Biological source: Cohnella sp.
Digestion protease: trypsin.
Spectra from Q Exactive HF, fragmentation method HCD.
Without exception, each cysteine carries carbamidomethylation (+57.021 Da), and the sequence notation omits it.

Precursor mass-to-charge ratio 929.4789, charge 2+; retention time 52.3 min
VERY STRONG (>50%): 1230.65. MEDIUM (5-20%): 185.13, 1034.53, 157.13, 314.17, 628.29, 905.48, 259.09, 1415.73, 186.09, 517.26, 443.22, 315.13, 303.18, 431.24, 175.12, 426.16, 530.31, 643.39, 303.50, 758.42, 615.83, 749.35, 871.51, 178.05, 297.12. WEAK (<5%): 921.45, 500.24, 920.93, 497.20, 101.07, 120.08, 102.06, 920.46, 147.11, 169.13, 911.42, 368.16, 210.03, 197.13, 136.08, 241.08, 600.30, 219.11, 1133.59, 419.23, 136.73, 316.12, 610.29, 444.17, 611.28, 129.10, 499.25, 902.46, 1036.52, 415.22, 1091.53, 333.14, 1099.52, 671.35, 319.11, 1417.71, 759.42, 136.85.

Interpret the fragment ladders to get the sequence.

Neutral mass 1856.943 Da (precursor m/z 929.4789, 2+).

Start at 19.018 (water plus a proton) and follow the y series from the C-terminus:
y1 175.12: +156.10 = R
y 303.18: +128.06 = a gap, perhaps Q, or A + G
y 431.24: +128.06 = Q
y 530.31: +99.07 = V
y 643.39: +113.08 = L/I
y 758.42: +115.03 = D
y 905.48: +147.06 = F
y 1034.53: +129.05 = E
y 1133.59: +99.06 = V
y 1230.65: +97.06 = P
y 1415.73: +185.08 = a gap, perhaps A + N, or G + Q
Subtract the last y ion from the whole peptide (MH+): 442.22 = an open gap

Start at 1.007 (a proton) and follow the b series from the N-terminus:
b2 185.13: +184.12 = a gap, perhaps A + L/I
b3 314.17: +129.04 = E
b4 443.22: +129.05 = E
b5 500.24: +57.02 = G
b6 628.29: +128.05 = Q

Combined: <184.12>EEGQPVEFDLVQ<128.06>R. These steps give only the mass of each gap. Mass does not tell L from I, so L stands for either.

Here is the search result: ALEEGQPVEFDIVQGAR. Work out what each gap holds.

184.12 Da is AL, whose residues add up to 184.121.
128.06 Da is GA, whose residues add up to 128.059.
Total: 1856.927 Da calculated, 1856.943 Da from the precursor.

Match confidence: 99%
Ion assignments:
ion	m/z
y1 +R	175.12
y3 +GA	303.18
y4 +Q	431.24
y5 +V	530.31
y6 +I	643.39
y7 +D	758.42
y8 +F	905.48
y9 +E	1034.53
y10 +V	1133.59
y11 +P	1230.65
y11²⁺	615.83
y13 +GQ	1415.73
b2 +AL	185.13
b3 +E	314.17
b4 +E	443.22
b5 +G	500.24
b6 +Q	628.29
b6-H2O	610.29
a2	157.13
a4	415.22
a6	600.30
precursor-H2O²⁺	920.46
int(PV-CO)	169.13
int(GQ)	186.09
int(PV)	197.13
int(EE-H2O)	241.08
int(EE)	259.09
int(EGQ-H2O)	297.12
int(EGQ)	315.13
int(EEG)	316.12
int(EEGQ)	444.17
imm Q	101.07
imm E	102.06
imm F	120.08